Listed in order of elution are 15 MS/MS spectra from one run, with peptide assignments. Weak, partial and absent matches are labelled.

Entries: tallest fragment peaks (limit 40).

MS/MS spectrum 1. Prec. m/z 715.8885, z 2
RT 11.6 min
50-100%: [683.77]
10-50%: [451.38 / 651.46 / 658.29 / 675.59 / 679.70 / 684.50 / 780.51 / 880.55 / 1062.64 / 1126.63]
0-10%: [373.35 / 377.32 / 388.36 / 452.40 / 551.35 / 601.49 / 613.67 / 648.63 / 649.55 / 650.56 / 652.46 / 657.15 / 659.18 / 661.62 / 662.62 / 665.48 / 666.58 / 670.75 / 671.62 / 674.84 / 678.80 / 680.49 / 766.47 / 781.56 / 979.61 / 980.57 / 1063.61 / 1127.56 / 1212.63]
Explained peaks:
451.38  y1
651.46  y3
766.47  y4
880.55  y5
979.61  y6
551.35  b2
665.48  b3
780.51  b4
980.57  b6
652.46  y3 iso1
666.58  b3 iso1
781.56  b4 iso1
Peptide: [iTRAQ8plex]-M[Oxidation]VNDAEK[iTRAQ8plex]
Match confidence: secure, 99%
Alternatives: nothing close
PTMs: an iTRAQ 8-plex tag on the N-terminus, oxidation on M1 and an iTRAQ 8-plex tag on K7 | Mass error: -5.0 ppm | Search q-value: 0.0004 | Protein match: Endoplasmic reticulum chaperone BiP (Hspa5, P06761) | Protein positions: 541-547 | Stretches of unproven order: A5-E6

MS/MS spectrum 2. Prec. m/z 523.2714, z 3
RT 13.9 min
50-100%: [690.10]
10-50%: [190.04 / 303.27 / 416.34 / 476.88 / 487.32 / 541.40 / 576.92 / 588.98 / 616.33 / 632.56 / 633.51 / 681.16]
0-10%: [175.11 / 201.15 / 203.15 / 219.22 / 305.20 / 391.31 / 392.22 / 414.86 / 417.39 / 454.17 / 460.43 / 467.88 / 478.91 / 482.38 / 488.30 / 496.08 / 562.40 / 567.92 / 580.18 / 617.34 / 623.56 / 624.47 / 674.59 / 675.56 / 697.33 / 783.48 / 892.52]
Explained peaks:
175.11  y1
303.27  y2
416.34  y3
487.32  y4
616.33  y5
588.98  y7²⁺
632.56  y8²⁺
690.10  y9²⁺
190.04  b1
305.20  b2
392.22  b3
476.88  b5²⁺
541.40  b6²⁺
576.92  b7²⁺
697.33  b9²⁺
681.16  y9-H2O²⁺
467.88  b5-H2O²⁺
567.92  b7-H2O²⁺
417.39  y3 iso1
488.30  y4 iso1
617.34  y5 iso1
Peptide: [Acetyl]-M[Oxidation]DSQK[iTRAQ8plex]EALQR
Match confidence: secure, 99%
Alternatives: nothing close
PTMs: acetylation on the N-terminus, oxidation on M1 and an iTRAQ 8-plex tag on K5 | Mass error: -3.5 ppm | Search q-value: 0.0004 | Stretches of unproven order: Q4-K5

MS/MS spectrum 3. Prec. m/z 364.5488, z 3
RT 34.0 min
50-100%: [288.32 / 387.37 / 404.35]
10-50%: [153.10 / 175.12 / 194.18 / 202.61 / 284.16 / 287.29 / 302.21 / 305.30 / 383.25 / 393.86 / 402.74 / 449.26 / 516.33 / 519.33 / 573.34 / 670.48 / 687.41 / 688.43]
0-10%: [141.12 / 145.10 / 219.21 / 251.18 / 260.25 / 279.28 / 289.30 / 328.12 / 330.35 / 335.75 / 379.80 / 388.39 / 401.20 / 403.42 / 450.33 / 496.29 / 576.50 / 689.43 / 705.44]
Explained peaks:
175.12  y1
288.32  y2
387.37  y3
194.18  y3²⁺
516.33  y4
573.34  y5
287.29  y5²⁺
688.43  y6
404.35  b1
519.33  b2
260.25  b2²⁺
576.50  b3
705.44  b4
402.74  b5²⁺
335.75  y6-H2O²⁺
687.41  b4-H2O
393.86  b5-H2O²⁺
388.39  y3 iso1
689.43  y6 iso1
Peptide: [iTRAQ8plex]-VDGEVLR
Match confidence: secure, 99%
Alternatives: nothing close
PTMs: an iTRAQ 8-plex tag on the N-terminus | Mass error: -4.0 ppm | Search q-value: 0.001 | Protein match: Endoplasmic reticulum-Golgi intermediate compartment protein (Ergic3, D3ZU83) | Protein positions: 350-356 | Stretches of unproven order: none

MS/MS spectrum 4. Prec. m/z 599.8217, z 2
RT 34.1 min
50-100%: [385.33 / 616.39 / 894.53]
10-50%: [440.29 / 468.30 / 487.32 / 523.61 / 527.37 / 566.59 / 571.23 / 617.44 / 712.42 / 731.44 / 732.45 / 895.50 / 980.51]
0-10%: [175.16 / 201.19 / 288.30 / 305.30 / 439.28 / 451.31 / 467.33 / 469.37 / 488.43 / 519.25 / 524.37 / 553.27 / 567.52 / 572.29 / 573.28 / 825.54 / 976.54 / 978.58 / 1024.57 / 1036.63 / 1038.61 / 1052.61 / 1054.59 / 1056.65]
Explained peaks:
175.16  y1
487.32  y4
616.39  y5
731.44  y6
468.30  b1
712.42  b3
825.54  b4
1024.57  b6
440.29  a1
488.43  y4 iso1
617.44  y5 iso1
732.45  y6 iso1
Peptide: [iTRAQ8plex]-YDELQAR
Match confidence: probable, 85%
Alternatives: [iTRAQ8plex]-YDEAQLR (outside chance, 15%)
PTMs: an iTRAQ 8-plex tag on the N-terminus | Mass error: -0.7 ppm | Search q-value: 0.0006 | Protein match: Golgin A3 (Golga3, D3ZLD5) | Protein positions: 743-749 | Stretches of unproven order: Q5-A6

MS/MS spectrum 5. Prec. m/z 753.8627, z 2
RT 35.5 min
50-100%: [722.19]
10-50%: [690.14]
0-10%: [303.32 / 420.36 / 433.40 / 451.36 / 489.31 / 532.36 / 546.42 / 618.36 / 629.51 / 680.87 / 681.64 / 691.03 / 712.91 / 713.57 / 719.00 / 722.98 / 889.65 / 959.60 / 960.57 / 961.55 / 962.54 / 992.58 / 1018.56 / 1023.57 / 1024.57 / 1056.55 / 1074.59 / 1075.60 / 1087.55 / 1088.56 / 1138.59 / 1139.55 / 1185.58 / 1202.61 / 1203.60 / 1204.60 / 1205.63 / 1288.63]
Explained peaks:
451.36  y3
1087.55  y9
420.36  b1
1056.55  b7
1202.61  b8-NH3
1088.56  y9 iso1
1203.60  b8-NH3 iso1
Peptide: [iTRAQ8plex]-DGM[Oxidation]GM[Oxidation]VEYLR
Match confidence: probable, 90%
Alternatives: nothing close
PTMs: an iTRAQ 8-plex tag on the N-terminus, oxidation on M3 and oxidation on M5 | Mass error: -3.5 ppm | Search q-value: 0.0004 | Protein match: Serine/arginine-rich splicing factor 9 (Srsf9, Q5PPI1) | Protein positions: 145-154 | Stretches of unproven order: G2-E7, Y8-R10

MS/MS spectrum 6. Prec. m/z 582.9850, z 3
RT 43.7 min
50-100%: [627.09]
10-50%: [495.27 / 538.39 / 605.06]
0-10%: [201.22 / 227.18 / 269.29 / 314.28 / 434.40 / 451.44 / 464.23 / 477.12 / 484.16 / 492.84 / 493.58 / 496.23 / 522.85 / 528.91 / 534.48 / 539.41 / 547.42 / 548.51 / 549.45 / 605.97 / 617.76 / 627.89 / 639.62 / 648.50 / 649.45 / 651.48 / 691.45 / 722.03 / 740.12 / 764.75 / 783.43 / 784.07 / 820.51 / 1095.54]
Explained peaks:
451.44  y3
651.48  y5
1095.54  y10
548.51  y10²⁺
605.06  y11²⁺
434.40  y3-NH3
Peptide: [iTRAQ8plex]-HPIQASSATVEFR
Match confidence: favoured, 75%
Alternatives: [iTRAQ8plex]-ELTGDM[Oxidation]QLSK[iTRAQ8plex] selected as M+1 (outside chance, 10%)

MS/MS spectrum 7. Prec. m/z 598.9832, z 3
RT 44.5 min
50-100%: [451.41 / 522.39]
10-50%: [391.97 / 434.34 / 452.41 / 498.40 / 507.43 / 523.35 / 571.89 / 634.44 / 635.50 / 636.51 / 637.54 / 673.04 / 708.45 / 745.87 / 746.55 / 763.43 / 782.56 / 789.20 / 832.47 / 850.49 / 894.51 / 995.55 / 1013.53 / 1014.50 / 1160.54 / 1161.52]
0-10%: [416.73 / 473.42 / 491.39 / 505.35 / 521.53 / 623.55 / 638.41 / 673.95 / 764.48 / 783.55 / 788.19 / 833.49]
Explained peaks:
451.41  y1
522.39  y2
635.50  y3
782.56  y4
391.97  y4²⁺
473.42  y5²⁺
434.34  b1
505.35  b2
634.44  b3
763.43  b4
850.49  b5
1013.53  b6
507.43  b6²⁺
1160.54  b7
637.54  b8²⁺
673.04  b9²⁺
832.47  b5-H2O
416.73  b5-H2O²⁺
995.55  b6-H2O
498.40  b6-H2O²⁺
571.89  b7-H2O²⁺
452.41  y1 iso1
523.35  y2 iso1
636.51  y3 iso1
783.55  y4 iso1
833.49  b5-H2O iso1
1014.50  b6 iso1
1161.52  b7 iso1
Peptide: [iTRAQ8plex]-EAEESYM[Oxidation]LAK[iTRAQ8plex]
Match confidence: secure, 99%
Alternatives: nothing close
PTMs: an iTRAQ 8-plex tag on the N-terminus, oxidation on M7 and an iTRAQ 8-plex tag on K10 | Mass error: -3.0 ppm | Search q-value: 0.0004 | Protein match: Protein O-mannosyl-transferase TMTC3 (Tmtc3, A6IG92) | Protein positions: 503-512 | Stretches of unproven order: none

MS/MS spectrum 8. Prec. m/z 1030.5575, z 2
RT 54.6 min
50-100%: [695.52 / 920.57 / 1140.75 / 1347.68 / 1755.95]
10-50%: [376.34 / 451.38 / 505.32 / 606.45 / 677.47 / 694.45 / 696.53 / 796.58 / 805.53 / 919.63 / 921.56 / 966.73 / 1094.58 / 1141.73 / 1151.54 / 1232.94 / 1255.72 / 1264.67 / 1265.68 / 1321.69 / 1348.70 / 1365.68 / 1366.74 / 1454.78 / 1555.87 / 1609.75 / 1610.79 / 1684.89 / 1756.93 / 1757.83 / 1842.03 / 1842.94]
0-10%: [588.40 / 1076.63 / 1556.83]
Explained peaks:
451.38  y1
695.52  y3
796.58  y4
966.73  y6
1140.75  y8
1255.72  y9
1454.78  y11
1555.87  y12
1684.89  y13
376.34  b1
505.32  b2
606.45  b3
677.47  b4
805.53  b5
920.57  b6
1094.58  b8
1151.54  b9
1264.67  b10
1365.68  b11
1609.75  b13
588.40  b3-H2O
1076.63  b8-H2O
1347.68  b11-H2O
696.53  y3 iso1
921.56  b6 iso1
1141.73  y8 iso1
1265.68  b10 iso1
1366.74  b11 iso1
1556.83  y12 iso1
1610.79  b13 iso1
Peptide: [iTRAQ8plex]-AETAQDSSGLTPFK[iTRAQ8plex]
Match confidence: secure, 99%
Alternatives: nothing close
PTMs: an iTRAQ 8-plex tag on the N-terminus and an iTRAQ 8-plex tag on K14 | Mass error: -2.1 ppm | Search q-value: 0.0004 | Stretches of unproven order: P12-F13

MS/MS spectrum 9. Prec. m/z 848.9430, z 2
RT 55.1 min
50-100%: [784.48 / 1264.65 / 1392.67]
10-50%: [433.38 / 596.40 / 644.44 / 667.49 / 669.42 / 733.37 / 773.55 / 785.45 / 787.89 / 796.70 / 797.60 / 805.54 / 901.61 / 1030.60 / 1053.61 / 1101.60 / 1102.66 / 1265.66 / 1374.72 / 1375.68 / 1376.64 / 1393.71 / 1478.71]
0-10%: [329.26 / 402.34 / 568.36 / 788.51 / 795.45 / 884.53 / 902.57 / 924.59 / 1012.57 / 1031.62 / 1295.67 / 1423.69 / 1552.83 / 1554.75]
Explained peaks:
402.34  y3
644.44  y5
773.55  y6
901.61  y7
1030.60  y8
1101.60  y9
1264.65  y10
433.38  b1
596.40  b2
667.49  b3
796.70  b4
924.59  b5
1053.61  b6
1295.67  b8
1423.69  b9
884.53  y7-NH3
1012.57  y8-H2O
568.36  a2
797.60  b4 iso1
902.57  y7 iso1
1031.62  y8 iso1
1102.66  y9 iso1
1265.66  y10 iso1
Peptide: [iTRAQ8plex]-QYAEQELEQVR
Match confidence: secure, 99%
Alternatives: nothing close
PTMs: an iTRAQ 8-plex tag on the N-terminus | Mass error: -1.2 ppm | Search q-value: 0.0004 | Protein match: Stromal interaction molecule 2 (Stim2, A0A8I6A6S4) | Protein positions: 385-395 | Stretches of unproven order: L7-E8, V10-R11

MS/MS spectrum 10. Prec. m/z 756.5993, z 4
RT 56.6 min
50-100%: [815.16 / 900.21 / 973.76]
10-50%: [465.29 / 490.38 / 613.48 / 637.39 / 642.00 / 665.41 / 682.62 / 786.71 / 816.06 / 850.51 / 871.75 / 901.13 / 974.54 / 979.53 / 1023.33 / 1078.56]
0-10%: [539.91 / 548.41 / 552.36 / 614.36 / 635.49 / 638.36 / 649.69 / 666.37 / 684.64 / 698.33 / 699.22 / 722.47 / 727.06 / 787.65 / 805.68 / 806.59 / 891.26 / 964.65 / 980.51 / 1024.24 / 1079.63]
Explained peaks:
637.39  y5
635.49  y10²⁺
786.71  y13²⁺
815.16  y14²⁺
871.75  y15²⁺
900.21  y16²⁺
973.76  y17²⁺
649.69  y17³⁺
1023.33  y18²⁺
682.62  y18³⁺
465.29  b1
552.36  b2
665.41  b3
722.47  b4
850.51  b5
979.53  b6
1078.56  b7
539.91  b7²⁺
613.48  b8²⁺
642.00  b9²⁺
964.65  y17-H2O²⁺
638.36  y5 iso1
666.37  b3 iso1
980.51  b6 iso1
1079.63  b7 iso1
Peptide: [iTRAQ8plex]-C[Carbamidomethyl]SLGQEVM[Oxidation]GIGSSQDEC[Carbamidomethyl]EVPVHER
Match confidence: secure, 99%
Alternatives: nothing close
PTMs: an iTRAQ 8-plex tag on the N-terminus, carbamidomethylation on C1, oxidation on M8 and carbamidomethylation on C17 | Mass error: -1.9 ppm | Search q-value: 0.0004 | Protein match: Tankyrase 1 binding protein 1 (Tnks1bp1, D3ZF26) | Protein positions: 789-812 | Stretches of unproven order: S12-Q14, D15-V19, P20-R24

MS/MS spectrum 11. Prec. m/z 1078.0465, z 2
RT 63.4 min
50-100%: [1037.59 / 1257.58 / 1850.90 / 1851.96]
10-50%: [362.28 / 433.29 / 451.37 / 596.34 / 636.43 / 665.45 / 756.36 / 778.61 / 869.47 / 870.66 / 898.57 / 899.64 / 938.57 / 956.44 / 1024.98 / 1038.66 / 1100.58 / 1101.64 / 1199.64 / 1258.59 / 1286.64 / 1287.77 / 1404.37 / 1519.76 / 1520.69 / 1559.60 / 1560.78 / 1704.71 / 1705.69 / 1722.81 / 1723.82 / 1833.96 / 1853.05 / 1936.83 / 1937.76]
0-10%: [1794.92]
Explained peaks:
451.37  y1
636.43  y3
898.57  y5
1100.58  y7
1199.64  y8
1286.64  y9
1559.60  y11
1722.81  y12
362.28  b1
433.29  b2
596.34  b3
756.36  b4
869.47  b5
956.44  b6
1257.58  b9
1519.76  b11
1704.71  b13
938.57  b6-H2O
1037.59  b7-H2O
870.66  b5 iso1
899.64  y5 iso1
1038.66  b7-H2O iso1
1101.64  y7 iso1
1258.59  b9 iso1
1287.77  y9 iso1
1520.69  b11 iso1
1560.78  y11 iso1
1723.82  y12 iso1
Peptide: [iTRAQ8plex]-GAYC[Carbamidomethyl]LSVSDFDNAK[iTRAQ8plex]
Match confidence: secure, 99%
Alternatives: nothing close
PTMs: an iTRAQ 8-plex tag on the N-terminus, carbamidomethylation on C4 and an iTRAQ 8-plex tag on K14 | Mass error: -4.3 ppm | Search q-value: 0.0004 | Protein match: Proto-oncogene tyrosine-protein kinase Src (Src, Q9WUD9) | Protein positions: 185-198 | Stretches of unproven order: S8-D9, F10-D11, N12-A13

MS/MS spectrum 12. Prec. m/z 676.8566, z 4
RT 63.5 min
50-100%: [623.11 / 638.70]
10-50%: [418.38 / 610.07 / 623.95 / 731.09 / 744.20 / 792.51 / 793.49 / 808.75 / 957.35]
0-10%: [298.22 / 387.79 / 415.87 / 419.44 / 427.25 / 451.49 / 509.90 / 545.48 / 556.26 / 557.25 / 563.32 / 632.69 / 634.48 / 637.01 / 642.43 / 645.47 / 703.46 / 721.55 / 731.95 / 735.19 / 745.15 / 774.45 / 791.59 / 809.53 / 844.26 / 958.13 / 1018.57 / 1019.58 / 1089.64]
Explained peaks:
623.11  y12²⁺
744.20  y14²⁺
808.75  y15²⁺
844.26  y16²⁺
957.35  y18²⁺
638.70  y18³⁺
418.38  b1
634.48  b3
721.55  b4
792.51  b5
1018.57  b7
1089.64  b8
610.07  b9²⁺
731.09  b11²⁺
703.46  b4-H2O
774.45  b5-H2O
419.44  b1 iso1
793.49  b5 iso1
1019.58  b7 iso1
Peptide: [iTRAQ8plex]-ISESAPEAEELPPIAHGAPITDR
Match confidence: probable, 90%
Alternatives: nothing close
PTMs: an iTRAQ 8-plex tag on the N-terminus | Mass error: -1.8 ppm | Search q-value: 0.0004 | Protein match: Protein IMPACT (Impact, Q5GFD9) | Protein positions: 158-180 | Stretches of unproven order: S2-E3, P6-E7, E10-L11, P12-R23

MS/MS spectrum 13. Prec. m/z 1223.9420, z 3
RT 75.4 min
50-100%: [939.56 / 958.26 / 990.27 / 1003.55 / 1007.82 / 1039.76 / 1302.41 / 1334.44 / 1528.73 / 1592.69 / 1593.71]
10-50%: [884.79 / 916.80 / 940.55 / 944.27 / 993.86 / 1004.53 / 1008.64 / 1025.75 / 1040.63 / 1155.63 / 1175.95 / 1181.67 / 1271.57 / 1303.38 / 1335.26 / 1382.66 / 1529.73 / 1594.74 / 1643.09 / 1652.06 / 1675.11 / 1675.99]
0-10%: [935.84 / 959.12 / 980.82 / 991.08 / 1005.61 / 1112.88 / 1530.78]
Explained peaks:
1003.55  y8
1382.66  y11
1592.69  y13
916.80  b14²⁺
990.27  b15²⁺
1039.76  b16²⁺
1334.44  b21²⁺
1675.11  b27²⁺
1004.53  y8 iso1
1593.71  y13 iso1
Peptide: [iTRAQ8plex]-SSSGM[Oxidation]PIRIENPNQFVPLYTDPQEVLDM[Oxidation]R
Match confidence: probable, 90%
Alternatives: nothing close
PTMs: an iTRAQ 8-plex tag on the N-terminus, oxidation on M5 and oxidation on M28 | Mass error: -2.2 ppm | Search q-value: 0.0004 | Protein match: Beta-adducin (Add2, Q05764) | Protein positions: 471-499 | Stretches of unproven order: S1-Q14, P17-L18, Y19-D21, P22-D27, M28-R29

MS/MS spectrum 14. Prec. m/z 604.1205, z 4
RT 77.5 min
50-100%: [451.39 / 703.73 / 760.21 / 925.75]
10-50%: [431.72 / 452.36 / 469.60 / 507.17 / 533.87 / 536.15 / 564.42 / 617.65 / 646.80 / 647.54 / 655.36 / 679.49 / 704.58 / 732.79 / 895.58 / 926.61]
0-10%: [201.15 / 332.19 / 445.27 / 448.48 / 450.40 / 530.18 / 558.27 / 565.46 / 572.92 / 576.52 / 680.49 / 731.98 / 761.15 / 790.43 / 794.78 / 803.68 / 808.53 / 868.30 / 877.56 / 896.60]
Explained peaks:
451.39  y1
564.42  y2
679.49  y3
808.53  y4
895.58  y5
448.48  y5²⁺
533.87  b4²⁺
646.80  b6²⁺
703.73  b7²⁺
760.21  b8²⁺
803.68  b9²⁺
868.30  b10²⁺
925.75  b11²⁺
790.43  y4-H2O
877.56  y5-H2O
794.78  b9-H2O²⁺
452.36  y1 iso1
565.46  y2 iso1
680.49  y3 iso1
896.60  y5 iso1
Peptide: [iTRAQ8plex]-DVDK[iTRAQ8plex]ILLISEDLK[iTRAQ8plex]
Match confidence: secure, 99%
Alternatives: nothing close
PTMs: an iTRAQ 8-plex tag on the N-terminus, an iTRAQ 8-plex tag on K4 and an iTRAQ 8-plex tag on K13 | Mass error: -3.3 ppm | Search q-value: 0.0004 | Stretches of unproven order: D1-K4

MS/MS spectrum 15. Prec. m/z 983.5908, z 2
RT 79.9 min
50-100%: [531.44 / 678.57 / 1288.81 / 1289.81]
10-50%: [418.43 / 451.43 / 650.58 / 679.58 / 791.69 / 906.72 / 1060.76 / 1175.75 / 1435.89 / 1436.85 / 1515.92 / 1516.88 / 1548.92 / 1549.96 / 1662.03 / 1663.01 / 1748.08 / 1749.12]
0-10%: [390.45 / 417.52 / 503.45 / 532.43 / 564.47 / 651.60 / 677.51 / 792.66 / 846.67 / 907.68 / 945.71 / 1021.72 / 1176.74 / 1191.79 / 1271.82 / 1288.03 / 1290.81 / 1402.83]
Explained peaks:
451.43  y1
564.47  y2
677.51  y3
791.69  y4
906.72  y5
1021.72  y6
1191.79  y8
1288.81  y9
1435.89  y10
1548.92  y11
418.43  b1
531.44  b2
678.57  b3
846.67  b5
945.71  b6
1060.76  b7
1175.75  b8
1402.83  b10
1515.92  b11
390.45  a1
503.45  a2
650.58  a3
532.43  b2 iso1
679.58  b3 iso1
792.66  y4 iso1
907.68  y5 iso1
1176.74  b8 iso1
1436.85  y10 iso1
1516.88  b11 iso1
1549.96  y11 iso1
Peptide: [iTRAQ8plex]-LLFPAVDDNLLK[iTRAQ8plex]
Match confidence: secure, 99%
Alternatives: nothing close
PTMs: an iTRAQ 8-plex tag on the N-terminus and an iTRAQ 8-plex tag on K12 | Mass error: -4.6 ppm | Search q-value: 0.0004 | Protein match: DNA topoisomerase 2 (Top2b, A0A8I5Y7L4) | Protein positions: 825-836 | Stretches of unproven order: none

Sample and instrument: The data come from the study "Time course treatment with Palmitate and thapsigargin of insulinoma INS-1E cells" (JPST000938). Species sampled: Rattus rattus. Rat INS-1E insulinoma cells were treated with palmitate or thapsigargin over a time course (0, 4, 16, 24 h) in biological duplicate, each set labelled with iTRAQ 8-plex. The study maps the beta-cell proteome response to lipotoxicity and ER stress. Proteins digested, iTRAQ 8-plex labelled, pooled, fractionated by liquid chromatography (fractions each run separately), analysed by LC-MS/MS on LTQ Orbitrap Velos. The sample: material: INS-1E insulinoma cells; strain: INS-1E. The protease used was trypsin. Note that the data were acquired on LTQ Orbitrap Velos with CID fragmentation. Low-resolution MS/MS; allow 0.5 m/z on fragment masses.